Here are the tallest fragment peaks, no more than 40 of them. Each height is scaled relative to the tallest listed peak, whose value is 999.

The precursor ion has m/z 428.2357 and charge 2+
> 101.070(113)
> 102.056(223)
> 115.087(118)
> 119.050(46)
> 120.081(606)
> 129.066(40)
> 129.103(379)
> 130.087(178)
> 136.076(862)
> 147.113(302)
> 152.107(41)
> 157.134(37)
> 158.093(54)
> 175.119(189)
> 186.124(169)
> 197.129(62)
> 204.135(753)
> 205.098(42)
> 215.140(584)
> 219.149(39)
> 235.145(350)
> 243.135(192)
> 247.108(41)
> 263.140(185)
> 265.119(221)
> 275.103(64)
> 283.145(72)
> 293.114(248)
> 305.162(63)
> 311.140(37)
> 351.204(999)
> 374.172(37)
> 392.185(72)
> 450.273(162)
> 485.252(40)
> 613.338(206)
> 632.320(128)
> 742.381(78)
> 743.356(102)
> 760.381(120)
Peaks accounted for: 102.056 imm. E | 120.081 imm. F | 129.103 y1-H2O | 130.087 y1-NH3 | 136.076 imm. Y | 147.113 y1 | 186.124 y2-H2O | 204.135 y2 | 205.098 int. FG | 215.140 a2 | 235.145 int. YV-CO | 243.135 b2 | 263.140 int. YV | 265.119 int. EY-CO | 275.103 int. EY-H2O | 293.114 int. EY | 351.204 y3 | 374.172 int. EYV-H2O | 392.185 int. EYV | 450.273 y4 | 613.338 y5 | 742.381 y6
Candidate: LEYVFGK
Estimated probability: 99%
Also possible: none found
Chemical formula: C42H62N8O11; Theoretical neutral mass: 854.4538 Da; Precursor error: +3.6 ppm; Cleavages seen: 6 of 6; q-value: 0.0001; Neutral mass: 854.457 Da; Stretches of unproven order: none

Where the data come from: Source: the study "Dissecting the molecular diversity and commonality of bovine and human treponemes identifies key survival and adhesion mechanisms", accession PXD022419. Recorded for this sample: material: cell pellet. Proteins were cut into peptides with trypsin. The peptides were measured on Q Exactive.